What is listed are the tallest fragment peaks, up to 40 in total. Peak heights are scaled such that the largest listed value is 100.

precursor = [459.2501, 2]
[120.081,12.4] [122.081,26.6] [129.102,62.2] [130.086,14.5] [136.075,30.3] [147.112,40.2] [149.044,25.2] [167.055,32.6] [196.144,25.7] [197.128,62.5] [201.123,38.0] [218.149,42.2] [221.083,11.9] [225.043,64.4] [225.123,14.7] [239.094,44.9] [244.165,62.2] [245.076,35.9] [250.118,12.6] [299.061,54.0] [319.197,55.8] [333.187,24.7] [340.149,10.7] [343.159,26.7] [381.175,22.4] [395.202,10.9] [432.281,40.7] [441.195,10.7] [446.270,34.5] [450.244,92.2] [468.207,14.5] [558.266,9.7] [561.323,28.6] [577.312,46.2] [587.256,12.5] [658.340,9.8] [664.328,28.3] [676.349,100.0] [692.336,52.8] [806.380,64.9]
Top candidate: QLDELTAK (99%)
Chemical formula: C39H68N10O15 | Precursor error: -1.0 ppm | Explained intensity: 40% | Backbone bonds with an ion: 6 of 7 | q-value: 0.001 | Protein match: Uncharacterized protein (SS50377_12429, V6LT59) | Residues: 55-62 | Taxon: Spironucleus salmonicida
Fragment ions:
[120.081,12.4][?] [122.081,26.6][?] [129.102,62.2][y1-18] [130.086,14.5][y1-17] [136.075,30.3][?] [147.112,40.2][y1] [149.044,25.2][?] [167.055,32.6][?] [196.144,25.7][?] [197.128,62.5][?] [201.123,38.0][y2-17] [218.149,42.2][y2] [221.083,11.9][?] [225.043,64.4][?] [225.123,14.7][b2-17] [239.094,44.9][?] [244.165,62.2][?] [245.076,35.9][?] [250.118,12.6][?] [299.061,54.0][?] [319.197,55.8][y3] [333.187,24.7][?] [340.149,10.7][b3-17] [343.159,26.7][?] [381.175,22.4][?] [395.202,10.9][?] [432.281,40.7][y4] [441.195,10.7][?] [446.270,34.5][?] [450.244,92.2][p-18^2] [468.207,14.5][b4-18] [558.266,9.7][?] [561.323,28.6][y5] [577.312,46.2][?] [587.256,12.5][?] [658.340,9.8][y6-18] [664.328,28.3][?] [676.349,100.0][y6] [692.336,52.8][?] [806.380,64.9][?]

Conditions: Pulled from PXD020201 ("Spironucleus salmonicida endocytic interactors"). The biological material was derived from Spironucleus salmonicida. Cleaved with trypsin. Spectrometer: Orbitrap Fusion Lumos.